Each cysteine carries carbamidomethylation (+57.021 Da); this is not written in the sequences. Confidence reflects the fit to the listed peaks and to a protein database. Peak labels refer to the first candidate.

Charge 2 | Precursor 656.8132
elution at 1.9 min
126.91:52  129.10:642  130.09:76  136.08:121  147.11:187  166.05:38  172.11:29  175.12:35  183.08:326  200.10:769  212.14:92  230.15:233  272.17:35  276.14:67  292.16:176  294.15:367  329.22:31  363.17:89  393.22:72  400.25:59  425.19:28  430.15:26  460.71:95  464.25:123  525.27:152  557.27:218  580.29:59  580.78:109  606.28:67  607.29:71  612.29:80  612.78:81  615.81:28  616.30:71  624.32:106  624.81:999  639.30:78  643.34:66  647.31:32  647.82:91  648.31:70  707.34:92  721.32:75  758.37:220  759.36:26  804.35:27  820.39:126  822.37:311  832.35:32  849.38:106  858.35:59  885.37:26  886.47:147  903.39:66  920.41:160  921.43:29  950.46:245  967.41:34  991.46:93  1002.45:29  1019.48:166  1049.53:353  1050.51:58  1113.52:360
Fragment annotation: 147.11 y1 +K, 294.15 y2 +M[Oxidation], 393.22 y3 +V, 464.25 y4 +A, 707.34 y6 +NE, 822.37 y7 +D, 950.46 y8 +K, 1113.52 y9 +Y, 557.27 y9(2+), 200.10 b2 +AQ, 363.17 b3 +Y, 606.28 b5 +KD, 849.38 b7 +NE, 425.19 b7(2+), 920.41 b8 +A, 460.71 b8(2+), 1019.48 b9 +V, 129.10 y1-H2O, 130.09 y1-NH3, 230.15 y2-CH4SO, 276.14 y2-H2O, 329.22 y3-CH4SO, 400.25 y4-CH4SO, 643.34 y6-CH4SO, 758.37 y7-CH4SO, 804.35 y7-H2O, 886.47 y8-CH4SO, 1049.53 y9-CH4SO, 525.27 y9-CH4SO(2+), 612.29 y10-H2O(2+), 612.78 y10-NH3(2+), 183.08 b2-NH3, 832.35 b7-NH3, 903.39 b8-NH3, 1002.45 b9-NH3, 172.11 a2, 624.81 precursor-CH4SO(2+), 648.31 precursor-NH3(2+), 292.16 YK internal, 430.15 DNEA internal, 136.08 imm Y
Peptide: AQYKDNEAVM[Oxidation]K 99%
Formula: C55H89N15O20S | Calculated monoisotopic mass: 1311.6129 Da | Error: -0.8 ppm | Intensity explained: 84% | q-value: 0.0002 | Protein: Endothelin-converting enzyme 1 (ECE1, A0A2B4SKV0) | Protein positions: 171-181 | Species: Stylophora pistillata | Order not shown by the fragments: A1-Q2, N6-E7

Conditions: Species sampled: Stylophora pistillata. Tissue lysed in 5% SDS buffer with grinding and sonication, reduced (DTT), alkylated (IAA), ethanol-precipitated, digested with trypsin, C18 SPE desalted; label-free LC-MS/MS on Q Exactive HF (P. damicornis) and Orbitrap Fusion Lumos. Recorded for this sample: material: whole body tissue; treatment: seawater pCO2 ~940 ppm; time: 62 days; medium: seawater at 28 C; method: Q Exactive HF, label-free. The protease here was trypsin. How were the ions fragmented? By HCD.